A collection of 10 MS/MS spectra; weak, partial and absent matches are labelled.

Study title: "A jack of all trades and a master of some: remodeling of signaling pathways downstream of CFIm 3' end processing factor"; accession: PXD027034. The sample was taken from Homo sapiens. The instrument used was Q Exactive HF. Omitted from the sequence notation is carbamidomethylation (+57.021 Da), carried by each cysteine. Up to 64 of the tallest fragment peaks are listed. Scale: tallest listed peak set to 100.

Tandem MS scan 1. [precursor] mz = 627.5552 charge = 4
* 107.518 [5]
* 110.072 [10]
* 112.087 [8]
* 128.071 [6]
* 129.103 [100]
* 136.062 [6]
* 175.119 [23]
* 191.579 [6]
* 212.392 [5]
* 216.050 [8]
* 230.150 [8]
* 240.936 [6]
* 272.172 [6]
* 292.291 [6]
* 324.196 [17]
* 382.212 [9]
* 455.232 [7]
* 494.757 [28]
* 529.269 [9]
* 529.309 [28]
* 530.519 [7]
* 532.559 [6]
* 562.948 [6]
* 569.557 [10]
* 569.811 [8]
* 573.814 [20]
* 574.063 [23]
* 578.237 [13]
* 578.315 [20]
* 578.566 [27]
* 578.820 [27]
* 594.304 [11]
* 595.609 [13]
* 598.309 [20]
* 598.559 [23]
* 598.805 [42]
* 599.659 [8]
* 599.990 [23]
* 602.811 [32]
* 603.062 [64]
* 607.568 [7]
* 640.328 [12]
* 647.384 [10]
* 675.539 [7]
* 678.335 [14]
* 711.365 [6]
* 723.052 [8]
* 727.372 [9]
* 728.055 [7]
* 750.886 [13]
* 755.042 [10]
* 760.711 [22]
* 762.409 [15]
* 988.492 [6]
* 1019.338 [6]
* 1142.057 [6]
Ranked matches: unassigned
Precursor neutral mass: 2506.192 Da

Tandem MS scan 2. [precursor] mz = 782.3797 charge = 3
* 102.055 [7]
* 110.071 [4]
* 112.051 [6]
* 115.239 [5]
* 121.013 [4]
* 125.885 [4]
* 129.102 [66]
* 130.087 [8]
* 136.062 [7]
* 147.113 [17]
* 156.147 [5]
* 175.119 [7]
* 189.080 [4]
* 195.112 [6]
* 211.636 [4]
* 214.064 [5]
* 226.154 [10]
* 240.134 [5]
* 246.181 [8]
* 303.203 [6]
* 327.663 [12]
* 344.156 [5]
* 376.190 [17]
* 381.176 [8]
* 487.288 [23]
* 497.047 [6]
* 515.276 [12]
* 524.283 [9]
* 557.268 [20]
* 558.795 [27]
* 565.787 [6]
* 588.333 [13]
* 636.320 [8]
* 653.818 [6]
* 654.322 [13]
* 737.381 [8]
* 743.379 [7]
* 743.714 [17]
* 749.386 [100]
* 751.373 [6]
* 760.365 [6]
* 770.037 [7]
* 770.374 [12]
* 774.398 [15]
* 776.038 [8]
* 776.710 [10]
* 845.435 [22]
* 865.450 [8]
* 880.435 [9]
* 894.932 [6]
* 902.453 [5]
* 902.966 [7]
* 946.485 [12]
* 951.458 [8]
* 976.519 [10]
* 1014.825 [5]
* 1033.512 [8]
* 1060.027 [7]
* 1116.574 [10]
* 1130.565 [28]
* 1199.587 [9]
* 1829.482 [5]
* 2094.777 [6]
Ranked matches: unknown
Precursor neutral mass: 2344.117 Da

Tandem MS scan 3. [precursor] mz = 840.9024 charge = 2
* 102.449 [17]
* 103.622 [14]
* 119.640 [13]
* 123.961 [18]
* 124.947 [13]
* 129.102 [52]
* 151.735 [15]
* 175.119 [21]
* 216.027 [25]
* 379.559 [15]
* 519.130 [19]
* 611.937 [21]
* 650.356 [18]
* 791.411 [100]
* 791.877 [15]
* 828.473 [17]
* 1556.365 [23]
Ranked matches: unassigned
Precursor neutral mass: 1679.790 Da

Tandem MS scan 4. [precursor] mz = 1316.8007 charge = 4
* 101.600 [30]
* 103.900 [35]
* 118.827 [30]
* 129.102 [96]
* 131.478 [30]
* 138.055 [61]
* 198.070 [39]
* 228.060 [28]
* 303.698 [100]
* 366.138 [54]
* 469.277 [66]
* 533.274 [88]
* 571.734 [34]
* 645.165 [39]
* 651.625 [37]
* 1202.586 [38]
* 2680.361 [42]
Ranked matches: unidentified
Precursor neutral mass: 5263.174 Da

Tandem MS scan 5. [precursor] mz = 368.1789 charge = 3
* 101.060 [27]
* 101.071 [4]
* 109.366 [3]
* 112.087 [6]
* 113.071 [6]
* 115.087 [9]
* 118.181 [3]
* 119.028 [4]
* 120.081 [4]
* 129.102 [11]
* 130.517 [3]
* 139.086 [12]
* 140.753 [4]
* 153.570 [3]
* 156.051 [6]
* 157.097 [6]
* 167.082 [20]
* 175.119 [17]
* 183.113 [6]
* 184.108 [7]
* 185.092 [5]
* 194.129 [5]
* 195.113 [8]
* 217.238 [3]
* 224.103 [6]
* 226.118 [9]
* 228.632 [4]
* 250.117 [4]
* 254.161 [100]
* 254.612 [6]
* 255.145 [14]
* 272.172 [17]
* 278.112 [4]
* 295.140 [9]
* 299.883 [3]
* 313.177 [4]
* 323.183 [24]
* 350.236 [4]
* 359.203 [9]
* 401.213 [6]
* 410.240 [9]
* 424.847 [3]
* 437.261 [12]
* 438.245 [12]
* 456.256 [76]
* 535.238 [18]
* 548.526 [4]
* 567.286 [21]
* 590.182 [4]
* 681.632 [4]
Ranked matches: unknown
Precursor neutral mass: 1101.515 Da

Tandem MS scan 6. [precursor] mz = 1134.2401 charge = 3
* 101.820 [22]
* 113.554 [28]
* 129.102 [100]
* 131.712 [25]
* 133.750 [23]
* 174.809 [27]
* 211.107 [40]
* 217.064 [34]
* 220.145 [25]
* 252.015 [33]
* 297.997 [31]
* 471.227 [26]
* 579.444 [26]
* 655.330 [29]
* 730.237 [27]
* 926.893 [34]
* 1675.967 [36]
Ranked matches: unassigned
Precursor neutral mass: 3399.698 Da

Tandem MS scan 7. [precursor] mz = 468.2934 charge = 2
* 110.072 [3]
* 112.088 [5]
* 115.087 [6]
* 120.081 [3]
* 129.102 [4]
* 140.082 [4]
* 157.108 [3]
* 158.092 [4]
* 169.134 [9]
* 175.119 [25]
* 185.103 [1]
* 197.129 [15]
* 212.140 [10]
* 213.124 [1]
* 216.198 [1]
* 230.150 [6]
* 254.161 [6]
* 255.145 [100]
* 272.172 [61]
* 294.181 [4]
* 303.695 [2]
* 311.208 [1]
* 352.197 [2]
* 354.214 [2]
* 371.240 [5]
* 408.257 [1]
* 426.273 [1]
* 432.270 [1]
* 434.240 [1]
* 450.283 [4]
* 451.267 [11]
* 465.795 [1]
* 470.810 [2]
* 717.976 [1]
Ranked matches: none found
Precursor neutral mass: 934.572 Da

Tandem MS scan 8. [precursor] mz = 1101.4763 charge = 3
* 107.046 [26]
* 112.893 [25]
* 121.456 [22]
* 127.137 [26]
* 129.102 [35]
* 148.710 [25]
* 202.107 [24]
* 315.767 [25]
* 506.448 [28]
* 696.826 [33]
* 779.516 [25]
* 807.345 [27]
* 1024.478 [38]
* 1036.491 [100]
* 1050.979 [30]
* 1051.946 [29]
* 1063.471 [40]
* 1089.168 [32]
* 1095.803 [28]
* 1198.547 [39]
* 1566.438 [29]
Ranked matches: no confident match
Precursor neutral mass: 3301.407 Da

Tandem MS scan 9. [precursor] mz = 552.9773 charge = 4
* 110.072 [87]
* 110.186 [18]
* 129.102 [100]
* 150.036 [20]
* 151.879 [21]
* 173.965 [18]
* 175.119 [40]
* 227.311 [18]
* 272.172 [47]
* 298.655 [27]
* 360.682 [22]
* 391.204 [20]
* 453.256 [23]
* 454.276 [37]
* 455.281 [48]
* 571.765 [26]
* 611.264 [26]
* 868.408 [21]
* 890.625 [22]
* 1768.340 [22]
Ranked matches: unknown
Precursor neutral mass: 2207.880 Da

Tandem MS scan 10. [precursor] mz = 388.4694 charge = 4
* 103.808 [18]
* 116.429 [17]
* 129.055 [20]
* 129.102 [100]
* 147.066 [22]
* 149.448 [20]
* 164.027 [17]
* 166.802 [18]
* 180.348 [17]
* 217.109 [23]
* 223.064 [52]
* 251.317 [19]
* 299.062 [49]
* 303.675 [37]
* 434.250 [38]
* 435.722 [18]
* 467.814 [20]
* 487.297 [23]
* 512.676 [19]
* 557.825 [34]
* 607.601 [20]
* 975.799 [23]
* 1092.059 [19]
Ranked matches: no reliable match
Precursor neutral mass: 1549.848 Da